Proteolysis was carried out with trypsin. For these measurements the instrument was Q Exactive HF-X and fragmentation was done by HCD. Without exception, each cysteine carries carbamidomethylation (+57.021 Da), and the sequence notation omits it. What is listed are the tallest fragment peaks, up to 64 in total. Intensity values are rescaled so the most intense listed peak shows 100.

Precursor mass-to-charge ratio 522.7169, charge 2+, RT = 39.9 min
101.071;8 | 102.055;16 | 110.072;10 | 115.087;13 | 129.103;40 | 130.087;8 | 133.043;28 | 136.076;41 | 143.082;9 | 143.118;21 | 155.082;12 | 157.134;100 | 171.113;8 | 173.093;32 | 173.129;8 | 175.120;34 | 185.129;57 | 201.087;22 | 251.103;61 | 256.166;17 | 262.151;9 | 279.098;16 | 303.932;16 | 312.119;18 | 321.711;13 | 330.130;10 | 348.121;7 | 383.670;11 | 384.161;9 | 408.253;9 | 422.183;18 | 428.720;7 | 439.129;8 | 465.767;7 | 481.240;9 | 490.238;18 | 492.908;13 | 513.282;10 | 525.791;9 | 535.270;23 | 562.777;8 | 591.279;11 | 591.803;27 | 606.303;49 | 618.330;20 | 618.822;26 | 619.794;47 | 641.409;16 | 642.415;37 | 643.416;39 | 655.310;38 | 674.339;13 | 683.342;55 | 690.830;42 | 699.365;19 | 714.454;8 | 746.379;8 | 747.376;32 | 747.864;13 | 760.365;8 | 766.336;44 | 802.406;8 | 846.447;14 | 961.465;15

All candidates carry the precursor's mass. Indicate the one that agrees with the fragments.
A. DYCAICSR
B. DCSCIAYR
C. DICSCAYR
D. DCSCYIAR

DYCAICSR (A).

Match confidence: high
Peaks accounted for: 175.120 y1 +R, 262.151 y2 +S, 422.183 y3 +C, 535.270 y4 +I, 606.303 y5 +A, 766.336 y6 +C, 383.670 y6^2+, 279.098 b2 +DY, 439.129 b3 +C, 251.103 a2, 133.043 immonium C(cam), 136.076 immonium Y
Likely interfering peptide: ALAAGGYDVEKNNSR/3 at m/z 522.26, with 185.129 b2, 256.166 b3, 490.238 y4, 618.330 y5, 747.376 y6, 846.447 y7